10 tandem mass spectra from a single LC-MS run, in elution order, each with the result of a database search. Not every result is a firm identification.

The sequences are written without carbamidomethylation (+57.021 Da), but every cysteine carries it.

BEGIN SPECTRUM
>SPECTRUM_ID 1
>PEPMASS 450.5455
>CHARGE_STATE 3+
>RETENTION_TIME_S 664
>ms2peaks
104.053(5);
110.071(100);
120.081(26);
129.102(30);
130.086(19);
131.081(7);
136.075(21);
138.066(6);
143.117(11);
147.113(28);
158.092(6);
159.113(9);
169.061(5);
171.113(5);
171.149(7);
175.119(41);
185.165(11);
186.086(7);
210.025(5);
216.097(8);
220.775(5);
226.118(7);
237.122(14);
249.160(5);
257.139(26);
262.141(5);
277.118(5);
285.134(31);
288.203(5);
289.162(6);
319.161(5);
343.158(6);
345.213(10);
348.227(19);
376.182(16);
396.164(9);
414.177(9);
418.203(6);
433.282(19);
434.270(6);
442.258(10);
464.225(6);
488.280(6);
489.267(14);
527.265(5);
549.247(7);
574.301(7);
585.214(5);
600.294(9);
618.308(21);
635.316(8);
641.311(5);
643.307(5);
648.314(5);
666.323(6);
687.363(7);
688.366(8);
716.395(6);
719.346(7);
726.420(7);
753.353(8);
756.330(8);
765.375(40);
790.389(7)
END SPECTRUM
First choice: TGTYHAAVMENR
Confidence: firm
Mods: none
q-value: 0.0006
Labelled peaks:
  104.053 Imm-M
  110.071 Imm-H
  131.081 a2
  136.075 Imm-Y
  158.092 y1-NH3
  175.119 y1
  289.162 y2
  418.203 y3
  464.225 y8(2+)
  549.247 y4
  648.314 y5
  719.346 y6
  790.389 y7

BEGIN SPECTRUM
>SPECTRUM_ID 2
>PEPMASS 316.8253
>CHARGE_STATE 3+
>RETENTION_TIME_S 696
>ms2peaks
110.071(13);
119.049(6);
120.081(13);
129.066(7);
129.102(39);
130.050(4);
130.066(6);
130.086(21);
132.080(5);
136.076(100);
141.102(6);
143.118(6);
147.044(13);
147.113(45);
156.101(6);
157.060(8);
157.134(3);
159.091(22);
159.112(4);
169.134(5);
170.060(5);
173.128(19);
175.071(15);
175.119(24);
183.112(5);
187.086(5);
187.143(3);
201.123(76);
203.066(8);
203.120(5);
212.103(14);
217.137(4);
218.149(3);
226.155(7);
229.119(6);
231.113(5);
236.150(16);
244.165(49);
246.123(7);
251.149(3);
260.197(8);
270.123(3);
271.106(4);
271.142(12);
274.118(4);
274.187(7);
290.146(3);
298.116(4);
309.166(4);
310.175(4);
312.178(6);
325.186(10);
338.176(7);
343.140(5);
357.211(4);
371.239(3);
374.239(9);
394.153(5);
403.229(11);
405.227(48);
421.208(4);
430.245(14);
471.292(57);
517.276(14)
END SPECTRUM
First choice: LCWDNLK
Confidence: tentative
Labelled peaks:
  129.102 y1-H2O
  130.086 y1-NH3
  147.113 y1
  159.091 Imm-W
  246.123 a2
  260.197 y2
  338.176 y5(2+)
  357.211 y3-NH3
  374.239 y3

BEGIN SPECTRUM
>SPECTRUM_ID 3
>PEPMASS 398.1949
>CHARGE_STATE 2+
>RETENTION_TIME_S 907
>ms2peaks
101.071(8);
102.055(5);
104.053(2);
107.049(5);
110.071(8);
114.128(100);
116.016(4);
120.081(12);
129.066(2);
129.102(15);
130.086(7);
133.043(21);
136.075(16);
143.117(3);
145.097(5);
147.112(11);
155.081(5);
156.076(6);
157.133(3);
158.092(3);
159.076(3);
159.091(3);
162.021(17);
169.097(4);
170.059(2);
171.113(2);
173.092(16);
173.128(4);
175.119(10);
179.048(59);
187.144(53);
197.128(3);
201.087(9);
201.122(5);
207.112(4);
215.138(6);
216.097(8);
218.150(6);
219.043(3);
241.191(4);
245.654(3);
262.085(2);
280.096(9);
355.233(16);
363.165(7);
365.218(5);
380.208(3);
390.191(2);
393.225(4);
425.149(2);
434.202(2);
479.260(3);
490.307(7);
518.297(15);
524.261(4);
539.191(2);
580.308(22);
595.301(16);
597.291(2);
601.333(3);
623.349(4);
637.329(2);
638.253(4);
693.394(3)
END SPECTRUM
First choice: AEAMAFR
Confidence: good
Mods: none
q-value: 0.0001
Organism: Arabidopsis thaliana
Labelled peaks:
  102.055 Imm-E
  104.053 Imm-M
  120.081 Imm-F
  158.092 y1-NH3
  173.092 a2
  175.119 y1
  201.087 b2
  393.225 y3
  524.261 y4
  595.301 y5

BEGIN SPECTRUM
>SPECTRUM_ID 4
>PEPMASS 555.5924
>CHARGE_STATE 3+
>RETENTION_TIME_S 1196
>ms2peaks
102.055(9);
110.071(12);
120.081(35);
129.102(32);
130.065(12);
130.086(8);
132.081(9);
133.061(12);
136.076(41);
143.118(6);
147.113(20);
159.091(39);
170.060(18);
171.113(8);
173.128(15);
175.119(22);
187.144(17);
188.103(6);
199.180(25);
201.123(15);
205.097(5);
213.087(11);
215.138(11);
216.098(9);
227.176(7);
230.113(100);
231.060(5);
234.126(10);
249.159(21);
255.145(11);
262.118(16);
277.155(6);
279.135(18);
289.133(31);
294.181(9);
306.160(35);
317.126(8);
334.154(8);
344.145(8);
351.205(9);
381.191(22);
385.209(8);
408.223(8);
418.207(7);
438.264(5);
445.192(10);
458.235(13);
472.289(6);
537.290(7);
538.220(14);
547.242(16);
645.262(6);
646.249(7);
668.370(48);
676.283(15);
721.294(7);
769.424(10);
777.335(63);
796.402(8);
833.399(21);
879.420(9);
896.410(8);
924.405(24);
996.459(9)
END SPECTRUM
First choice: KPEEIAFEEECQR
Confidence: good
Mods: only the fixed ones
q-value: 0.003
Labelled peaks:
  102.055 Imm-E
  120.081 Imm-F
  175.119 y1
  408.223 b7(2+)
  668.370 b6
  721.294 y5

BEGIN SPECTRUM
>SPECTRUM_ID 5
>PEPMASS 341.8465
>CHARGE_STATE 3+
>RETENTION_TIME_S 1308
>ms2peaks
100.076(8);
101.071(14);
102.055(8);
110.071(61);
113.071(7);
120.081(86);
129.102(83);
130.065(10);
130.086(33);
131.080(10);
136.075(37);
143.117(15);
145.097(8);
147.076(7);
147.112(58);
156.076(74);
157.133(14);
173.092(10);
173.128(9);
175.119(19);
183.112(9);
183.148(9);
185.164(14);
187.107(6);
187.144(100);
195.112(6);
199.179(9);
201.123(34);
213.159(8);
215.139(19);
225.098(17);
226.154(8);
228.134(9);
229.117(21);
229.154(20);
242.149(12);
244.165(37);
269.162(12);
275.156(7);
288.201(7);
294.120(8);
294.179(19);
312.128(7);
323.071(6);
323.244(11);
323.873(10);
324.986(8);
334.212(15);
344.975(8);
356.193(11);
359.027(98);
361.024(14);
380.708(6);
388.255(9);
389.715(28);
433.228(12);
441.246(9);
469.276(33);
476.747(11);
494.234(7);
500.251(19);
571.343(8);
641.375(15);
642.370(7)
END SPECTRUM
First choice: ASSHSLFFK
Confidence: firm
Mods: none
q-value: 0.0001
Labelled peaks:
  110.071 Imm-H
  120.081 Imm-F
  129.102 y1-H2O
  130.086 y1-NH3
  131.080 a2
  147.112 y1
  269.162 y4-NH3(2+)
  294.120 internal SSH-H2O
  294.179 y2
  312.128 internal SSH
  380.708 y6-H2O(2+)
  389.715 y6(2+)
  433.228 y7(2+)
  441.246 y3
  476.747 y8(2+)
  641.375 y5

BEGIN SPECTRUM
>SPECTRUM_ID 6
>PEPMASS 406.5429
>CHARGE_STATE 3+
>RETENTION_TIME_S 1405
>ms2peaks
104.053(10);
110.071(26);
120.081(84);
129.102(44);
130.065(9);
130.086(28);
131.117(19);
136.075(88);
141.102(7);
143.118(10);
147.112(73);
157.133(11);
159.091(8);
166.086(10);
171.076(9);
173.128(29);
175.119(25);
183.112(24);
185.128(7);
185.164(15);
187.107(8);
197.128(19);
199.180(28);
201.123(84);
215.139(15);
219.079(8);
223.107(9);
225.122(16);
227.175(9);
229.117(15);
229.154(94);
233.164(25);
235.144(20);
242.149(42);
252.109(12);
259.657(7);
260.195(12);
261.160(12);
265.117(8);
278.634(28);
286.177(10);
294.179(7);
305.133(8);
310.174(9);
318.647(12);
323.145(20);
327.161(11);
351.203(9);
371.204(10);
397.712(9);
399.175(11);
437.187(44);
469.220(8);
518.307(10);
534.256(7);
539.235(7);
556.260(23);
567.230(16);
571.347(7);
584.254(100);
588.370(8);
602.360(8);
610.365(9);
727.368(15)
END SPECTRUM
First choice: DLVYNELHSK
Confidence: good
Mods: none
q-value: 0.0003
Labelled peaks:
  110.071 Imm-H
  129.102 y1-H2O
  130.086 y1-NH3
  136.075 Imm-Y
  147.112 y1
  201.123 a2
  229.117 b2
  310.174 b3-H2O
  371.204 y3
  727.368 y6

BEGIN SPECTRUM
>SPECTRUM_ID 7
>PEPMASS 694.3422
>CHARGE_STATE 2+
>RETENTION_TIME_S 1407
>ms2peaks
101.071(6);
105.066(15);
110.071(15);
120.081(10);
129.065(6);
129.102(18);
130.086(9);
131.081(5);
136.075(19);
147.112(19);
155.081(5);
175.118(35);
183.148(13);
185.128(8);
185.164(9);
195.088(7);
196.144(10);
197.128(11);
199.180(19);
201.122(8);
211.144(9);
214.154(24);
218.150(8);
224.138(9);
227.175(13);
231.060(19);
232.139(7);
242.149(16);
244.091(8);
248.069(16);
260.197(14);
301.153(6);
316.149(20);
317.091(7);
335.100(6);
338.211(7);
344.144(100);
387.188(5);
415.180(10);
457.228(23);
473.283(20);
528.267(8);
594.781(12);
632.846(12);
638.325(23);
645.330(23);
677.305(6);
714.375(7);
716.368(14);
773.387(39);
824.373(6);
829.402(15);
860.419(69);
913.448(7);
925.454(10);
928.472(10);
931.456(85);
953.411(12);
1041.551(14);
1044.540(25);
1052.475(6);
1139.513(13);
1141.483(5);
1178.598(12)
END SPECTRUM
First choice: DDIIASGAGDNAIR
Confidence: firm
Mods: none
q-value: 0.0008
Organism: Arabidopsis thaliana
Labelled peaks:
  101.071 internal GA-CO
  129.065 internal GA
  175.118 y1
  185.128 internal IA
  199.180 internal II-CO
  227.175 internal II
  231.060 b2
  244.091 internal AGD
  316.149 a3
  344.144 b3
  457.228 b4
  473.283 y4
  528.267 b5
  645.330 y6
  716.368 y7
  773.387 y8
  860.419 y9
  913.448 y10-H2O
  931.456 y10
  1044.540 y11
Likely also present: SCSVEQNFEMR (2+, m/z 693.79): b2 248.069, b3 335.100, y6 824.373, y7 953.411, y8 1052.475, y9 1139.513

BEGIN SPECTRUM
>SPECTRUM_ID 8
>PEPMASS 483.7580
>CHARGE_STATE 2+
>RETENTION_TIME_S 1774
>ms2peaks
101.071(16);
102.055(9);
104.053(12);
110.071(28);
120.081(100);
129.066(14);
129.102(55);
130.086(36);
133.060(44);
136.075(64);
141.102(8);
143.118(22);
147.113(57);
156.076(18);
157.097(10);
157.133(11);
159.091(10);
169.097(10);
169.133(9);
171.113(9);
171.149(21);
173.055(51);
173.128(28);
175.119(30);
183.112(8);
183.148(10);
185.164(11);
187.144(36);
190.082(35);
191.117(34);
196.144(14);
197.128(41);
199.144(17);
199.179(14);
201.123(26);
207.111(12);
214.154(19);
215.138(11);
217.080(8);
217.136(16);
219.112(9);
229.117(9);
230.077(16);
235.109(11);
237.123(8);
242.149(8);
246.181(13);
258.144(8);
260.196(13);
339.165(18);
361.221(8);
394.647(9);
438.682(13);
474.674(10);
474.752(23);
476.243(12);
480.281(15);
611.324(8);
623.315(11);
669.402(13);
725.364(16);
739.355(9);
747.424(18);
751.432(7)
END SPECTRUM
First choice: QINMSFVK
Confidence: firm
Mods: none
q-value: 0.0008
Labelled peaks:
  101.071 a1
  104.053 Imm-M
  120.081 Imm-F
  129.102 y1-H2O
  130.086 y1-NH3
  147.113 y1
  214.154 a2
  242.149 b2
  246.181 y2
  339.165 b3-NH3
  474.752 parent-H2O(2+)
  480.281 y4
  611.324 y5
  725.364 y6

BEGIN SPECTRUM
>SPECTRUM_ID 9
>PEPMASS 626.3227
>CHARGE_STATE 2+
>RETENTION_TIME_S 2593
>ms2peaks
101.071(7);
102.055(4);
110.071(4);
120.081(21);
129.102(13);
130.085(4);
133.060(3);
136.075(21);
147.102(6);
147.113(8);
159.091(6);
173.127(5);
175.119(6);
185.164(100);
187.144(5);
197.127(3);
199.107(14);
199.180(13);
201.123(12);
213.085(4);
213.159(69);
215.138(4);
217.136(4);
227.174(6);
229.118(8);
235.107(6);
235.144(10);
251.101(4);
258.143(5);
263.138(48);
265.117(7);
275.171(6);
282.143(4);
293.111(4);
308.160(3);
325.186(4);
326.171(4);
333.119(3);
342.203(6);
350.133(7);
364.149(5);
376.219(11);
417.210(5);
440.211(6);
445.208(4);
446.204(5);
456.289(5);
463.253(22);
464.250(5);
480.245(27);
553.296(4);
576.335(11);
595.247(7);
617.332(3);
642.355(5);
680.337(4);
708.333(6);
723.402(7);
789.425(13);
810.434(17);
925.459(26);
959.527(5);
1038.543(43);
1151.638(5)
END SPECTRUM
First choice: EYAVFADIAPR
Confidence: good
Mods: none
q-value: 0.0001
Labelled peaks:
  102.055 a1
  120.081 Imm-F
  136.075 Imm-Y
  175.119 y1
  265.117 a2
  293.111 b2
  364.149 b3
  445.208 b4-H2O
  456.289 y4
  642.355 y6
  789.425 y7
  959.527 y9

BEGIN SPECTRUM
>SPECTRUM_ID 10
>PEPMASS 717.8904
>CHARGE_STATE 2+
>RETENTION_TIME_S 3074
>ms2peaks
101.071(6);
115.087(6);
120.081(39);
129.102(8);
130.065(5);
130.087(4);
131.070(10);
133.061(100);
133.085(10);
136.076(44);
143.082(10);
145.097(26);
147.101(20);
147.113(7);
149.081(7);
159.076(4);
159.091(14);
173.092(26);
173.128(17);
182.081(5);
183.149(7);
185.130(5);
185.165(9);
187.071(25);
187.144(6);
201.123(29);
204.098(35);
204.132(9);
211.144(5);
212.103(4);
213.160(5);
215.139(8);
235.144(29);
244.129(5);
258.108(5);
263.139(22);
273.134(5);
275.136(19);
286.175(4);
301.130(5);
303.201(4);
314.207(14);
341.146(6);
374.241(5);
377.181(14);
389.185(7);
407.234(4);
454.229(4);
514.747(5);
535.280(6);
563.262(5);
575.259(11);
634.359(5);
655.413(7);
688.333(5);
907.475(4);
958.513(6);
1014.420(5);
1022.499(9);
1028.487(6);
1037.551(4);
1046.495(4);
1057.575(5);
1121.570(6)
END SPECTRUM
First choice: SLIVDCIVQM[Oxidation]IK
Confidence: good
Mods: oxidation on M10
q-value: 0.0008
Labelled peaks:
  101.071 Imm-Q
  129.102 y1-H2O
  130.087 y1-NH3
  147.113 y1
  173.128 a2
  201.123 b2
  314.207 b3
  407.234 y3
  634.359 y5
  688.333 b6
  907.475 y7
  1022.499 y8
  1057.575 y9-CH4SO
  1121.570 y9

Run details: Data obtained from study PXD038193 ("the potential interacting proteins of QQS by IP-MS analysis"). Derived from Arabidopsis thaliana. Conditions of this sample: material: anthers; time: flower stage 12-15; genotype: QQS overexpression (35S:QQS-GFP); extract: anti-GFP immunoprecipitation. The protease here was trypsin. The mass spectrometer used was LTQ, with HCD as the fragmentation method.